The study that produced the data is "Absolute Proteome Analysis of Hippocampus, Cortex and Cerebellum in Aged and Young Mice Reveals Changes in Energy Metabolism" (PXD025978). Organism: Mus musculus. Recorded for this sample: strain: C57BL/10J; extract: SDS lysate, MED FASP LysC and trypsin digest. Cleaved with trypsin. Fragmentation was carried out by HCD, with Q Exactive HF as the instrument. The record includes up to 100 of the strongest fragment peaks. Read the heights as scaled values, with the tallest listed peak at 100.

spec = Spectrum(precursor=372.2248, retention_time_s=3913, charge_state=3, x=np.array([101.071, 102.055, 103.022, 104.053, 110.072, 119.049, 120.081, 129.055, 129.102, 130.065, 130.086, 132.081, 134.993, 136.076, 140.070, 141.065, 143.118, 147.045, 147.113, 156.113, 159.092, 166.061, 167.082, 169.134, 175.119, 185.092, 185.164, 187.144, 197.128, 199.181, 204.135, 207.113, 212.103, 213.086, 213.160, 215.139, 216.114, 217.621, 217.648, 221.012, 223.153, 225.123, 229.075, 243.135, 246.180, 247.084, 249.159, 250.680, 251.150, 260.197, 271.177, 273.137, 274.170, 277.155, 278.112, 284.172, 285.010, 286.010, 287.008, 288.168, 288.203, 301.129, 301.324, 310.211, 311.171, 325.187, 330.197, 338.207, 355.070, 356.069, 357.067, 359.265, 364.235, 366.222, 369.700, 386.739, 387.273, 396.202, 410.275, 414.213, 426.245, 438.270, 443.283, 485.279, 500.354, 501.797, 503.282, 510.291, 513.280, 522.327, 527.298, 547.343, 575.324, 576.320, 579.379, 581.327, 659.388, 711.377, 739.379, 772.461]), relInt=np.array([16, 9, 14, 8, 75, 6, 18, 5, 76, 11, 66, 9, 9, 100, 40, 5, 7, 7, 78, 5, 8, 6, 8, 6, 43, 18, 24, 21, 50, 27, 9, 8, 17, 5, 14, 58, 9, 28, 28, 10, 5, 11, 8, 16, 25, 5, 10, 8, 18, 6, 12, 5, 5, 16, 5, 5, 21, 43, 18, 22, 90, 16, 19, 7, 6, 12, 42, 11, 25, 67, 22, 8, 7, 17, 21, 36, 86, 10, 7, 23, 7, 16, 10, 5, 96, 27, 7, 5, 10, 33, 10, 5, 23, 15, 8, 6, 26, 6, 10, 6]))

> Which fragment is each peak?
147.11 y1 +K, 246.18 y2 +V, 359.27 y3 +L, 522.33 y4 +Y, 659.39 y5 +H, 330.20 y5^2, 386.74 y6^2 +L, 443.28 y7^2 +L, 129.10 y1-H2O, 130.09 y1-NH3, 212.10 b2-H2O, 213.09 b2-NH3, 325.19 b3-H2O, 438.27 b4-H2O, 575.32 b5-H2O, 288.17 b5-H2O^2, 739.38 b6-NH3, 369.70 b6-H2O^2, 426.25 b7-H2O^2, 101.07 a1, 366.22 parent-H2O^3, 364.24 internal-LLH, 414.21 internal-LHY, 513.28 internal-HYLV, 527.30 internal-LLHY, 110.07 immonium H, 136.08 immonium Y

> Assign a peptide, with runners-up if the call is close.
QTLLHYLVK
Certainty: 99%
Competing matches: nothing close

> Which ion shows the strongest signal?
That peak, m/z 136.076, is immonium Y: the immonium ion of tyrosine.

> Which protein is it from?
Formin-like protein 1 (Fmnl1, Q9JL26), residues 872 to 880.

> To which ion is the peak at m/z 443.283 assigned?
m/z 443.283, ion y7^2, the last 7 residues (LLHYLVK), charge 2+.

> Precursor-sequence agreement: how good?
-1.8 ppm, based on a calculated m/z of 372.2255.